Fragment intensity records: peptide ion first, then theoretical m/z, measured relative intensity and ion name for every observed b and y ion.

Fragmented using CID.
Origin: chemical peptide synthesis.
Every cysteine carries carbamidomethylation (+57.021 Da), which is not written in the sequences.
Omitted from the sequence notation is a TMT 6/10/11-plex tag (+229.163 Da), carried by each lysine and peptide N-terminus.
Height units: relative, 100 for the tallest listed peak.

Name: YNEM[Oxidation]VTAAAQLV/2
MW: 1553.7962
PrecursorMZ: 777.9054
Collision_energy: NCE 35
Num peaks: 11
359.229 14 y3
430.266 14 y4
501.303 29 y5
572.340 14 y6
673.388 29 y7
882.423 57 b5
983.471 43 b6
1054.508 100 b7
1125.545 71 b8
1196.582 71 b9
1324.641 14 b10

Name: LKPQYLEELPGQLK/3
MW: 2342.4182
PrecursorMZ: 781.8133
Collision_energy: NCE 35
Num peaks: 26
350.760 1 b2++
376.276 5 y1
386.250 6 y5++
442.792 1 y6++
463.315 3 b4++
489.360 5 y2
544.847 8 b5++
601.389 11 b6++
617.418 2 y3
665.910 23 b7++
674.440 6 y4
700.512 4 b2
730.432 100 b8++
771.493 44 y5
773.938 3 y11++
786.974 5 b9++
835.500 2 b10++
864.011 2 b11++
884.577 4 y6
928.040 3 b12++
984.582 3 b13++
1013.619 2 y7
1142.662 2 y8
1201.771 1 b6
1459.856 1 b8
1572.940 3 b9

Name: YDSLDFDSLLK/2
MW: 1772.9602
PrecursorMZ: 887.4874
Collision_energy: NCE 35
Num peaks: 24
376.276 47 y1
393.234 5 b1
476.289 2 y6++
489.360 20 y2
508.260 39 b2
533.803 2 y7++
595.292 21 b3
602.444 9 y3
633.861 3 y9++
689.476 94 y4
691.374 5 y10++
708.377 13 b4
804.503 14 y5
823.404 100 b5
951.571 58 y6
970.472 8 b6
1066.598 16 y7
1085.499 70 b7
1172.531 7 b8
1179.682 15 y8
1266.714 49 y9
1285.615 10 b9
1381.741 9 y10
1398.699 26 b10

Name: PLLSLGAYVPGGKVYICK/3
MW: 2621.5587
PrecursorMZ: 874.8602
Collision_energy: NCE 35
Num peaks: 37
376.276 13 y1
440.307 15 b2
456.265 2 y5++
536.306 9 y2
553.391 20 b3
634.894 3 y6++
640.423 19 b4
649.390 8 y3
663.404 7 y7++
691.915 2 y8++
740.442 100 y9++
753.507 17 b5
789.976 19 y10++
810.529 23 b6
812.454 18 y4
856.529 37 b13++
881.566 17 b7
906.063 17 b14++
907.026 13 y12++
911.522 10 y5
935.537 47 y13++
987.595 17 b15++
992.079 16 y14++
1035.595 20 y15++
1044.629 42 b8
1092.137 10 y16++
1124.152 5 b17++
1143.698 34 b9
1148.679 4 y17++
1268.780 2 y6
1297.772 1 b11
1325.802 4 y7
1354.793 1 b12
1382.823 4 y8
1479.876 39 y9
1578.944 2 y10
1870.066 1 y13

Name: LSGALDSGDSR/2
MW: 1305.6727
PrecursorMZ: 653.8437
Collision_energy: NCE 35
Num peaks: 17
262.151 70 y2
343.254 9 b1
430.286 5 b2
487.308 3 b3
521.231 66 y5
558.345 9 b4
636.258 4 y6
671.429 9 b5
749.342 2 y7
786.456 88 b6
820.380 2 y8
873.488 4 b7
877.401 4 y9
930.509 3 b8
964.433 14 y10
1045.536 100 b9
1132.568 4 b10

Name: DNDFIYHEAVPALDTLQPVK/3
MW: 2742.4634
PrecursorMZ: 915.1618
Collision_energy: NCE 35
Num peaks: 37
376.276 13 y1
475.344 2 y2
567.775 11 b7++
571.853 3 y8++
572.397 51 y3
574.267 7 b3
632.296 39 b8++
655.898 12 y10++
667.814 100 b9++
700.456 17 y4
705.432 2 y11++
717.349 91 b10++
721.335 3 b4
765.875 4 b11++
801.393 9 b12++
813.540 6 y5
834.419 8 b5
857.936 8 b13++
874.001 2 y14++
965.973 7 b15++
997.483 12 b6
1022.515 18 b16++
1029.614 8 y7
1085.609 4 y17++
1086.544 65 b17++
1134.542 2 b7
1135.071 2 b18++
1142.698 4 y8
1184.605 9 b19++
1200.144 2 y19++
1213.735 2 y9
1263.584 2 b8
1310.788 60 y10
1334.621 3 b9
1409.857 3 y11
1433.690 20 b10
1480.894 2 y12

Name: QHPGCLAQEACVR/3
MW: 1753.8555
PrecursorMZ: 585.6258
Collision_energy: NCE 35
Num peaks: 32
175.119 2 y1
248.147 2 b2++
274.187 3 y2
296.674 2 b3++
325.185 6 b4++
358.229 5 b1
381.682 1 y6++
405.200 20 b5++
417.200 2 y7++
434.218 6 y3
461.742 33 b6++
473.742 1 y8++
495.288 78 b2
497.261 33 b7++
505.255 17 y4
553.758 5 y9++
561.290 19 b8++
592.340 6 b3
625.811 16 b9++
630.795 100 y11++
634.298 18 y5
649.362 3 b4
661.330 5 b10++
741.345 5 b11++
762.356 29 y6
790.879 5 b12++
809.393 2 b5
833.393 30 y7
946.477 5 y8
993.514 4 b7
1106.508 3 y9
1163.530 1 y10

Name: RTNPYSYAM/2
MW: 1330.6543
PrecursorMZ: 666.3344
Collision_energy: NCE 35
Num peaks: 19
221.095 3 y2
349.711 1 b4++
384.159 1 y3
386.271 2 b1
431.243 10 b5++
471.191 1 y4
474.759 25 b6++
487.319 2 b2
556.290 51 b7++
591.809 74 b8++
601.362 25 b3
634.254 100 y5
698.415 1 b4
731.307 6 y6
845.350 2 y7
861.478 8 b5
948.510 11 b6
1111.573 9 b7
1182.610 5 b8

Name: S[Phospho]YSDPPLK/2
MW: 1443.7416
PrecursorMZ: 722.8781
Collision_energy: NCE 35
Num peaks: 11
376.276 5 y1
397.169 2 b1
489.360 1 y2
586.413 2 y3
647.264 2 b3
683.465 100 y4
762.291 51 b4
798.492 1 y5
885.524 1 y6
1048.588 2 y7
1069.480 1 b7